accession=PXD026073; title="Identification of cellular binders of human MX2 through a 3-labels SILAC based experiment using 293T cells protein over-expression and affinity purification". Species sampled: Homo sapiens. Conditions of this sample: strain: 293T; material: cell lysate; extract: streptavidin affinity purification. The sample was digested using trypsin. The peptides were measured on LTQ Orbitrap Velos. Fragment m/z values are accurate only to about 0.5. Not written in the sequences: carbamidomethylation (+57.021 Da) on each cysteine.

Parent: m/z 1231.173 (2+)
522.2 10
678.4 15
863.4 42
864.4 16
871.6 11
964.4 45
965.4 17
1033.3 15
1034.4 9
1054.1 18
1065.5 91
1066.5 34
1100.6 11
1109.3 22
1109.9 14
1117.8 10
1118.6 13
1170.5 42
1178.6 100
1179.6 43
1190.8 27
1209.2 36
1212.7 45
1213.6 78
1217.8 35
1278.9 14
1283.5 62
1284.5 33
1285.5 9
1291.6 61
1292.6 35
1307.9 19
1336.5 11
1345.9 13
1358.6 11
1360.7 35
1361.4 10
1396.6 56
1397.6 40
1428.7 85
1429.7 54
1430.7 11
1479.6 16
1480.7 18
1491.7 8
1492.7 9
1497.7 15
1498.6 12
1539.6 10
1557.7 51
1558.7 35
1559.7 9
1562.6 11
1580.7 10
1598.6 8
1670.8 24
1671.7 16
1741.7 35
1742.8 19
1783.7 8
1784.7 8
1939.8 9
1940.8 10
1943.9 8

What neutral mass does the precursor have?
2460.331 Da, obtained as 2 × (m/z − 1.00728).

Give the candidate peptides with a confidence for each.
LLQYSDALEHLLTTGQGVVLER[Label:13C(6)]
Estimated confidence: high

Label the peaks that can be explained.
{"522.2": "y4", "678.4": "y6", "863.4": "y8", "864.4": "y8 isotope", "871.6": "y16^2+", "964.4": "y9", "965.4": "y9 isotope", "1033.3": "b9", "1034.4": "b9 isotope", "1054.1": "y19^2+", "1065.5": "y10", "1066.5": "y10 isotope", "1170.5": "b10", "1178.6": "y11", "1179.6": "y11 isotope", "1283.5": "b11", "1284.5": "b11 isotope", "1291.6": "y12", "1292.6": "y12 isotope", "1396.6": "b12", "1397.6": "b12 isotope", "1428.7": "y13", "1429.7": "y13 isotope", "1480.7": "b13-17", "1497.7": "b13", "1498.6": "b13 isotope", "1557.7": "y14", "1558.7": "y14 isotope", "1580.7": "b14-18", "1598.6": "b14", "1670.8": "y15", "1671.7": "y15 isotope", "1741.7": "y16", "1742.8": "y16 isotope", "1783.7": "b16", "1784.7": "b16 isotope", "1939.8": "b18", "1940.8": "b18 isotope", "1943.9": "y18"}